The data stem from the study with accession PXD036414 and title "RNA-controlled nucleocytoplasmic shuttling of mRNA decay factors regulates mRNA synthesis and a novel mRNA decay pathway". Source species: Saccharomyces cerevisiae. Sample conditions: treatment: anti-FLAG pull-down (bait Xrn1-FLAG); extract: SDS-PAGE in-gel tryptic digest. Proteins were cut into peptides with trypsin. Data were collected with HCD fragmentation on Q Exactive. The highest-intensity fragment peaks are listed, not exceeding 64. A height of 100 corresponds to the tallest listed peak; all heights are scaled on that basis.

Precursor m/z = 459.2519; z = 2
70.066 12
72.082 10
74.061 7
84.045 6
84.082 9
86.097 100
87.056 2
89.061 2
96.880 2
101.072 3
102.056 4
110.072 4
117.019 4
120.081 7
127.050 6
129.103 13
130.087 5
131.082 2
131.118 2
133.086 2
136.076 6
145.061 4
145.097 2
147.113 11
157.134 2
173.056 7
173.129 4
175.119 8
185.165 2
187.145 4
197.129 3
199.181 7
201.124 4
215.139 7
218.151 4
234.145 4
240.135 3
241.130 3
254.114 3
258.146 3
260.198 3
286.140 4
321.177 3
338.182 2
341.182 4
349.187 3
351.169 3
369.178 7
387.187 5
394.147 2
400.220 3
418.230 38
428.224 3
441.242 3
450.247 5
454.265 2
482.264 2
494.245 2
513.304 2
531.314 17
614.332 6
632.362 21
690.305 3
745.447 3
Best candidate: GDLTLPSSK [0.99]
Modifications: none
Precursor error: +2.9 ppm
Share of listed intensity explained: 68%
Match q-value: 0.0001
Organism: Saccharomyces cerevisiae
Precursor neutral mass: 916.489 Da
Peaks accounted for:
m/z 70.066: imm. P
m/z 74.061: imm. T
m/z 84.082: imm. K-NH3
m/z 86.097: imm. L/I
m/z 129.103: y1-H2O
m/z 130.087: y1-NH3
m/z 145.061: a2
m/z 147.113: y1
m/z 173.056: b2
m/z 187.145: internal LT-CO
m/z 197.129: internal LT-H2O
m/z 215.139: internal LT
m/z 234.145: y2
m/z 258.146: a3
m/z 286.140: b3
m/z 321.177: y3
m/z 369.178: b4-H2O
m/z 387.187: b4
m/z 400.220: y4-H2O
m/z 418.230: y4
m/z 450.247: p-H2O++
m/z 482.264: b5-H2O
m/z 513.304: y5-H2O
m/z 531.314: y5
m/z 632.362: y6
m/z 745.447: y7